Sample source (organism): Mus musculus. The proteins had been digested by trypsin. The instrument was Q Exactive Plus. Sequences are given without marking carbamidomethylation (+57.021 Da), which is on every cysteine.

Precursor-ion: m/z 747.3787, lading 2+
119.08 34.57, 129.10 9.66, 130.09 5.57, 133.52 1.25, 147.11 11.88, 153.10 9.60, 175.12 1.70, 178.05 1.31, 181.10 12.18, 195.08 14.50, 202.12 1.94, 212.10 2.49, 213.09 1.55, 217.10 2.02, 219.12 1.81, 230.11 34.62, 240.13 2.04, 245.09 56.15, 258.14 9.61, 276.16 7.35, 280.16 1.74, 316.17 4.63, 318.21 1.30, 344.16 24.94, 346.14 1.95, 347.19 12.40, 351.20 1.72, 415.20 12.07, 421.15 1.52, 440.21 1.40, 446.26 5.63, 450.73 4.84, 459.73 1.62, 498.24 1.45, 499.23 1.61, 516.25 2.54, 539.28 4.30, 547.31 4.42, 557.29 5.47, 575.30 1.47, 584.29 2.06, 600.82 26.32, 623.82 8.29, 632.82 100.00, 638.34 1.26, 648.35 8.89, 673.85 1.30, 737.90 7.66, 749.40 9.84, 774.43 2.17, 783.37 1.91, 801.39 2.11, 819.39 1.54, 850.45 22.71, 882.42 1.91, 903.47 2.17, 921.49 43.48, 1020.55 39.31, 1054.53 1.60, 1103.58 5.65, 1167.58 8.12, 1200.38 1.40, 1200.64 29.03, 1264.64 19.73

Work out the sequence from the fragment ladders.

Precursor m/z 747.3787 at 2+ works out to 1492.743 Da neutral mass.

Starting from water plus a proton (19.018), the y series reads from the C-terminus:
y1 147.11: +128.09 = K
y2 276.16: +129.05 = E
y3 347.19: +71.03 = A
y4 446.26: +99.07 = V
y5 547.31: +101.05 = T
y6 648.35: +101.04 = T
y7 749.40: +101.05 = T
y8 850.45: +101.05 = T
y9 921.49: +71.04 = A
y10 1020.55: +99.06 = V
y11 1167.58: +147.03 = M(+15.99)
y12 1264.64: +97.06 = P
Spacing between the final y ion and MH+: 229.11 = a gap consistent with Q + T

Reading, N- to C-terminus: (229.11 Da)PM[Oxidation]VATTTTVAEK (unresolved stretches are given as masses).

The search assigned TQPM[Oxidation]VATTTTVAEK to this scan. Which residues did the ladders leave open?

229.11: TQ, 229.106 by calculation
Calculated mass 1492.744 Da; observed 1492.743 Da.

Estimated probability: 99%
Assignments:
- y1-H2O, 129.10
- y1-NH3, 130.09
- y1, 147.11
- a2, 202.12
- b2-H2O, 212.10
- b2-NH3, 213.09
- internal PM[Oxidation]-CO, 217.10
- b2, 230.11
- internal PM[Oxidation], 245.09
- y2-H2O, 258.14
- y2, 276.16
- internal PM[Oxidation]V, 344.16
- y3, 347.19
- internal PM[Oxidation]VA, 415.20
- y4, 446.26
- internal PM[Oxidation]VAT, 516.25
- y5, 547.31
- y11-H2O^2, 575.30
- y11^2, 584.29
- y12-CH4SO^2, 600.82
- y12-H2O^2, 623.82
- y12^2, 632.82
- y6, 648.35
- y7, 749.40
- y8, 850.45
- y9-H2O, 903.47
- y9, 921.49
- y10, 1020.55
- y11-CH4SO, 1103.58
- y11, 1167.58
- y12-CH4SO, 1200.64
- y12, 1264.64